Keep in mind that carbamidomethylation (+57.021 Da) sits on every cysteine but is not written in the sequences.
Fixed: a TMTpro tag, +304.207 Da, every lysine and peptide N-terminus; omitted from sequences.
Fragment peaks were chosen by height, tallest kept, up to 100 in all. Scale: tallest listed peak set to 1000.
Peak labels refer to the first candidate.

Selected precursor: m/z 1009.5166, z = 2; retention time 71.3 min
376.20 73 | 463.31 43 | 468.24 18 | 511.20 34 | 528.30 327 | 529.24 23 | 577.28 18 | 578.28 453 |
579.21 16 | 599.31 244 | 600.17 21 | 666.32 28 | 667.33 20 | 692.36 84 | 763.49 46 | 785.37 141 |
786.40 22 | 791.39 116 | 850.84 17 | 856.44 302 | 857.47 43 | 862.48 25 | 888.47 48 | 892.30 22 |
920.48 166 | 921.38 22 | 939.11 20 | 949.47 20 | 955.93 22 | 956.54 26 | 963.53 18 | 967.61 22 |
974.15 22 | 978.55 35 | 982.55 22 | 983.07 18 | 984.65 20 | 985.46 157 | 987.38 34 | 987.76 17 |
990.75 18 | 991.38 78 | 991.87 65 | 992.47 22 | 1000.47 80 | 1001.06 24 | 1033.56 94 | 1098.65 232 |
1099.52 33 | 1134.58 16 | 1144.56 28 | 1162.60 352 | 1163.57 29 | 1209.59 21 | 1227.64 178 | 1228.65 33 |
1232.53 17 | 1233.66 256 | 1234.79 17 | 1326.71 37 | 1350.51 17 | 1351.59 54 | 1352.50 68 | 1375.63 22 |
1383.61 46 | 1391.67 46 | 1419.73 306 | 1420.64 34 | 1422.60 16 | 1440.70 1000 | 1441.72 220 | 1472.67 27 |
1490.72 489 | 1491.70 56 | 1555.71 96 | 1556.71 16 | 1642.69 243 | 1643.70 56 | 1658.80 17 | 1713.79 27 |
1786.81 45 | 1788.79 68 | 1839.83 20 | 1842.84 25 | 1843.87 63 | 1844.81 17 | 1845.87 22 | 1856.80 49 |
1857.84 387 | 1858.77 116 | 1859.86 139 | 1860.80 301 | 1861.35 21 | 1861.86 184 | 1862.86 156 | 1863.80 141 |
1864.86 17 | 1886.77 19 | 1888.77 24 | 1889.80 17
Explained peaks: [(528.30, "y5"), (599.31, "y6"), (785.37, "y7"), (856.44, "y8"), (985.46, "y9"), (1098.65, "y10"), (1227.64, "y11"), (1326.71, "y12"), (1383.61, "y13"), (1440.70, "y14"), (1555.71, "y15"), (1642.69, "y16"), (376.20, "b1"), (463.31, "b2"), (578.28, "b3"), (692.36, "b5"), (791.39, "b6"), (920.48, "b7"), (1033.56, "b8"), (1162.60, "b9"), (1233.66, "b10"), (1419.73, "b11"), (1490.72, "b12"), (1658.80, "b14"), (1786.81, "b15"), (1843.87, "b16"), (511.20, "y5-NH3"), (1209.59, "y11-H2O"), (1144.56, "b9-H2O"), (1472.67, "b12-H2O"), (763.49, "a6"), (1391.67, "a11"), (1000.47, "precursor-H2O++"), (529.24, "y5 13C"), (579.21, "b3 13C"), (600.17, "y6 13C"), (786.40, "y7 13C"), (857.47, "y8 13C"), (921.38, "b7 13C"), (1099.52, "y10 13C"), (1163.57, "b9 13C"), (1228.65, "y11 13C"), (1234.79, "b10 13C"), (1420.64, "b11 13C"), (1441.72, "y14 13C"), (1491.70, "b12 13C"), (1556.71, "y15 13C"), (1643.70, "y16 13C"), (1844.81, "b16 13C")]
Interpretation: ASDGGVELEAWAPAQGR
Posterior probability: 0.99
Formula: C81[13C]7H137N23[15N]2O29
Calculated mass: 2017.0190 Da
Mass error: -0.2 ppm
Explained intensity: 71%
Bond coverage: 15 of 16
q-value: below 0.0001
Organism: Streptomyces formicae
Measured neutral mass: 2017.019 Da
Residues the ladder does not order: P13-A14

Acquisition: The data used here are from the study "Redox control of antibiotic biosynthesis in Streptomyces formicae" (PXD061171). Source species: Streptomyces formicae. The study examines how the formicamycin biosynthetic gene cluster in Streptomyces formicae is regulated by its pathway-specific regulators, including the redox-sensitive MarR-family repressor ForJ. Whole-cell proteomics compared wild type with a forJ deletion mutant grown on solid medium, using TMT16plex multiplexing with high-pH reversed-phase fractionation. Experimental condition: material: whole-cell biomass; medium: SFM agar; time: 5 days growth. For digestion, trypsin was used. For these measurements the instrument was Orbitrap Eclipse and fragmentation was done by CID. Fragment m/z values are accurate only to about 0.5.